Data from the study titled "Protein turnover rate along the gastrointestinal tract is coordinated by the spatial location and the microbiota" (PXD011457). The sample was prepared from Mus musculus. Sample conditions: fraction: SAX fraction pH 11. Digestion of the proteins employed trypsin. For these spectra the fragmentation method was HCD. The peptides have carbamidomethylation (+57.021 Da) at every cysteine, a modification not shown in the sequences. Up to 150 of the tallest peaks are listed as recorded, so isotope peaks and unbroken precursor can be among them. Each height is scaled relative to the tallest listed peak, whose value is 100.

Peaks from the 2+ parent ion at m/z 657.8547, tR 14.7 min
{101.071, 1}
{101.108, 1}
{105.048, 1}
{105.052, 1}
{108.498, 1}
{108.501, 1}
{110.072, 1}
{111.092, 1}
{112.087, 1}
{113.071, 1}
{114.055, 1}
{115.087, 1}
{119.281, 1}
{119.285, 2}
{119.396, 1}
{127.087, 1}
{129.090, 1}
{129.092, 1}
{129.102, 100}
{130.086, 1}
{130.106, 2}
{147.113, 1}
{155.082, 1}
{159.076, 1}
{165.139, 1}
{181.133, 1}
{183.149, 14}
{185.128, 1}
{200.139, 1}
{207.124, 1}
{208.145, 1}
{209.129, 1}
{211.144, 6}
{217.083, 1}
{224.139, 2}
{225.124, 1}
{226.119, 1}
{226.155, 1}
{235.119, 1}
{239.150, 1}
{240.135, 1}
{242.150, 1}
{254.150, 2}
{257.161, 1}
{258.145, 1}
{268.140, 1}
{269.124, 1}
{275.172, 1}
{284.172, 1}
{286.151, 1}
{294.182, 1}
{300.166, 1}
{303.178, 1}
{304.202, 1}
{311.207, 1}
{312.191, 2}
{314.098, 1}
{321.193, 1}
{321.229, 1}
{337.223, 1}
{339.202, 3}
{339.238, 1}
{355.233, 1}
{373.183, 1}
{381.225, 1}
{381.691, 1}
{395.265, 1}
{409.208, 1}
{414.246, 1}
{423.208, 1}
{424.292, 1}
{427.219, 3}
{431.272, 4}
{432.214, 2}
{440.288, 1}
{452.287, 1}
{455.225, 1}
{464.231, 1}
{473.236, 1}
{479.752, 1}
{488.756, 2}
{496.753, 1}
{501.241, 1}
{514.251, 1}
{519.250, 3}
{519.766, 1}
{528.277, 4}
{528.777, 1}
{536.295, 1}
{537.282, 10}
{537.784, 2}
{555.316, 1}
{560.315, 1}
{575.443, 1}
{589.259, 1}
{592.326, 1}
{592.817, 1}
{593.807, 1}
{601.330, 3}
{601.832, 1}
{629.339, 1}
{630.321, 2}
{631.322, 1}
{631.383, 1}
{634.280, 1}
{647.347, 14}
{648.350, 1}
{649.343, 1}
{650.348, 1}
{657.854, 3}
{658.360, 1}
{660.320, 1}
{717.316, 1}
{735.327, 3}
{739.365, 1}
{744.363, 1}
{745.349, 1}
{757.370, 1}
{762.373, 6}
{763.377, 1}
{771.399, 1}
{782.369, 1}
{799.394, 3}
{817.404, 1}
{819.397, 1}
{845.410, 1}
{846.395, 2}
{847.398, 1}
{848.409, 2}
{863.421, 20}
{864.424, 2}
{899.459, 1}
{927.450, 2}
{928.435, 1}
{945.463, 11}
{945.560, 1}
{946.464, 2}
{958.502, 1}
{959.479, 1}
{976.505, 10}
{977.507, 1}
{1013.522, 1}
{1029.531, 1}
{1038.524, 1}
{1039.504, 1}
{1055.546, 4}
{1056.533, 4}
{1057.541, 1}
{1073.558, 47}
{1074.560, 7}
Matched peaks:
- 101.071: imm Q
- 101.108: imm K
- 112.087: imm R-NH3
- 114.055: b1
- 129.102: y1-H2O
- 130.086: y1-NH3
- 130.106: y1-H2O 13C
- 147.113: y1
- 183.149: int(PL-CO)
- 211.144: int(PL)
- 217.083: int(TD)
- 224.139: b2-H2O
- 225.124: b2-NH3
- 226.155: int(KP)
- 242.150: b2
- 257.161: y2-H2O
- 258.145: y2-NH3
- 268.140: int(ER-H2O)
- 275.172: y2
- 286.151: int(ER)
- 294.182: int(PLT-H2O)
- 311.207: a3
- 312.191: int(PLT)
- 321.193: b3-H2O
- 339.202: b3
- 339.238: int(KPL)
- 373.183: int(SER)
- 381.691: y6^2
- 414.246: y3-NH3
- 423.208: y7-H2O^2
- 424.292: a4
- 427.219: int(PLTD)
- 431.272: y3
- 432.214: y7^2
- 440.288: int(KPLT)
- 452.287: b4
- 479.752: y8-H2O^2
- 488.756: y8^2
- 501.241: int(SERQ)
- 514.251: int(PLTDS)
- 528.277: y9-H2O^2
- 528.777: y9-H2O^2 13C
- 537.282: y9^2
- 537.784: y9^2 13C
- 560.315: y4
- 592.326: y10-H2O^2
- 592.817: y10-NH3^2
- 601.330: y10^2
- 601.832: y10^2 13C
- 629.339: y5-H2O
- 630.321: y5-NH3
- 631.322: y5-NH3 13C
- 647.347: y5
- 648.350: y5 13C
- 649.343: precursor-NH3^2
- 657.854: precursor^2
- 658.360: precursor^2 13C
- 744.363: y6-H2O
- 745.349: y6-NH3
- 762.373: y6
- 763.377: y6 13C
- 845.410: y7-H2O
- 846.395: y7-NH3
- 847.398: y7-NH3 13C
- 863.421: y7
- 864.424: y7 13C
- 958.502: y8-H2O
- 959.479: y8-NH3
- 976.505: y8
- 977.507: y8 13C
- 1055.546: y9-H2O
- 1056.533: y9-NH3
- 1057.541: y9-NH3 13C
- 1073.558: y9
- 1074.560: y9 13C
Putative peptide: [+42.0106]-AKPLTDSERQK, near certain
Modified residues: acetylation on the N-terminus
Elemental formula: C55H95N17O20
Calculated mass: 1313.6939 Da
Precursor mass error: +0.7 ppm
Explained intensity: 84%
Cleavages seen: 10 of 10
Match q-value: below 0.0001
Source protein: Glycogen phosphorylase, brain form (Pygb, Q8CI94)
Location: 2-12
Protein's organism: Mus musculus